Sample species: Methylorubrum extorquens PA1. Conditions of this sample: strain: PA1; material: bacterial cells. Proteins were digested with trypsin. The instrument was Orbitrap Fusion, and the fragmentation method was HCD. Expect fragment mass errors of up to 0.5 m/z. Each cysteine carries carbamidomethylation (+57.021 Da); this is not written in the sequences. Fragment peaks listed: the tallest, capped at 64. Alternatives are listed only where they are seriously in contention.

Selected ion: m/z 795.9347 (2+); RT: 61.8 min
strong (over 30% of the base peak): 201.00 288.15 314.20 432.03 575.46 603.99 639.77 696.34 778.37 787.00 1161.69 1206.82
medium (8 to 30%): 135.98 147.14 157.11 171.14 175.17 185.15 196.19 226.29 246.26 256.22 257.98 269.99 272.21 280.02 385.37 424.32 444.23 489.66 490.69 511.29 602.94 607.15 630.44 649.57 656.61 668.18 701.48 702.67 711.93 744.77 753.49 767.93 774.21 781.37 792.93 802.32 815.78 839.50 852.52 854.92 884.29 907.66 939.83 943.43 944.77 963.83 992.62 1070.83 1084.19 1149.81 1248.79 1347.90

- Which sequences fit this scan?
  EALAGPISHLVEQAR
How sure: 99%

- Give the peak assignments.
  y(1)-H2O+ = 157.11, y(1)+ = 175.17, b(2)+ = 201.00, y(2)+ = 246.26, b(3)+ = 314.20, b(4)+ = 385.37, b(5)-H2O+ = 424.32, a(6)+ = 511.29, y(10)++ = 575.46, y(11)++ = 603.99, y(12)++ = 639.77, y(13)++ = 696.34, p-H2O++ = 787.00, y(7)+ = 852.52, y(10)+ = 1149.81, y(11)+ = 1206.82

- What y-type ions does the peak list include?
  y1, y2, y7, y10, y11, y12 and y13.

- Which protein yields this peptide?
  UspA domain-containing protein (TK0001_4715, A0A2N9AVN2), residues 90 to 104; the same sequence is also encoded elsewhere (other genes: 1).